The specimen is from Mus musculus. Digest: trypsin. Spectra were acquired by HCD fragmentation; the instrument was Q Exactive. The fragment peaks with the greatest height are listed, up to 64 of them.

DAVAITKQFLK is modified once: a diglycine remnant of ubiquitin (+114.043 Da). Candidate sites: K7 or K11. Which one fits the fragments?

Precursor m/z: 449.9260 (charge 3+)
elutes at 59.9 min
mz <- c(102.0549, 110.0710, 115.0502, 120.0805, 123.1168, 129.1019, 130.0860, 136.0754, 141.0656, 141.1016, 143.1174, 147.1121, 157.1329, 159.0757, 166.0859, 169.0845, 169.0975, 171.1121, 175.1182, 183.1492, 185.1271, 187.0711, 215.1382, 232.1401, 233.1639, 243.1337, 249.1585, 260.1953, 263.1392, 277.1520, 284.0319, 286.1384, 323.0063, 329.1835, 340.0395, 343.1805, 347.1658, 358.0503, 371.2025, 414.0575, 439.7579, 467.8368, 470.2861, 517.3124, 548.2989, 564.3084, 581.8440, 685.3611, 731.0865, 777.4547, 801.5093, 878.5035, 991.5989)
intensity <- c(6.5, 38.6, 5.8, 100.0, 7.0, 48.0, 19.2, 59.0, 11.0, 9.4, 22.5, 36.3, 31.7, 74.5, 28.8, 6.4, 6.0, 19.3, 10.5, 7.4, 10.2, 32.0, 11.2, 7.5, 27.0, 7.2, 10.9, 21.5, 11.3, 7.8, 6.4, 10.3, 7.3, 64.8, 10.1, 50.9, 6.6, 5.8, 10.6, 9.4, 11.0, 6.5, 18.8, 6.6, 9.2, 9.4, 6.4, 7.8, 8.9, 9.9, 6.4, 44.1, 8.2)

Position of the modification: K7. Written out: DAVAITK[+114.0429]QFLK. Modification at K7 explains y(1) at 147.1121 and y(2) at 260.1953; modification at K11 does not.

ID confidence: 99%
Peaks accounted for: immonium F = 120.08; y(1)-H2O = 129.10; y(1)-NH3 = 130.09; y(1) = 147.11; a(2) = 159.08; b(2) = 187.07; y(2) = 260.20; b(3) = 286.14; y(6)++ = 439.76; y(4)-H2O = 517.31; y(5) = 777.45; y(6) = 878.50; y(7) = 991.60